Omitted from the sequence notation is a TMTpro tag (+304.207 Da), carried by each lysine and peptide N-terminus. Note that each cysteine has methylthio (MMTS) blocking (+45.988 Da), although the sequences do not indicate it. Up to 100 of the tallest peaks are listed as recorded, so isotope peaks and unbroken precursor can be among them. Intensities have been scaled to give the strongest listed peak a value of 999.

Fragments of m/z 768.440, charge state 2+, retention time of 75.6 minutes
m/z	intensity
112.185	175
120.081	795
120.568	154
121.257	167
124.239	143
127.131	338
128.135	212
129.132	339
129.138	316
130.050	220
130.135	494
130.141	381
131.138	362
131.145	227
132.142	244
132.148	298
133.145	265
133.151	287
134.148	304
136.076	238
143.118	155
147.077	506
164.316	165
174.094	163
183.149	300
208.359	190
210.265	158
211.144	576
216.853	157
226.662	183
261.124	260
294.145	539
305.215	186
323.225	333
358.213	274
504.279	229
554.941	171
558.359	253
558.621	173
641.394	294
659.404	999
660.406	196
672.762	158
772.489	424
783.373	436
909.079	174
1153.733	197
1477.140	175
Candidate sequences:
#1 GPVTIPYPLFQ (confidence 99%)
PTMs: only the fixed ones
Formula: C69[13C]7H115N13[15N]2O18
Monoisotopic mass: 1534.8720 Da
Cleavages seen: 6 of 10
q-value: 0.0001
Protein match: General transcription factor II-I (GTF2I, P78347)
Termini: one end was not made by the enzyme
Residues the ladder does not order: G1-V3, P6-Y7, P8-L9
Fragment annotation:
- immonium F, 120.081
- reporter, 127.131
- reporter, 128.135
- reporter, 129.132
- reporter, 129.138
- reporter, 130.135
- reporter, 130.141
- reporter, 131.138
- reporter, 131.145
- reporter, 132.142
- reporter, 132.148
- reporter, 133.145
- reporter, 133.151
- reporter, 134.148
- immonium Y, 136.076
- y1, 147.077
- int(IP-CO), 183.149
- int(IP), 211.144
- int(PY), 261.124
- y2, 294.145
- intact tag, 305.215
- int(PLF), 358.213
- y4, 504.279
- b3, 558.359
- b4-H2O, 641.394
- b4, 659.404
- b4 isotope, 660.406
- b5, 772.489

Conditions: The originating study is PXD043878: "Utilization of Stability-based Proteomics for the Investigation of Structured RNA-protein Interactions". Sample origin: Homo sapiens. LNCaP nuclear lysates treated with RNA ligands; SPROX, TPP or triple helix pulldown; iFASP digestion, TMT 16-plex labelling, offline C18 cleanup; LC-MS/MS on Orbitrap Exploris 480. Experimental condition: strain: LNCaP; material: nuclear lysate. The digesting enzyme was trypsin. Instrument = Orbitrap Exploris 480; fragmentation = HCD.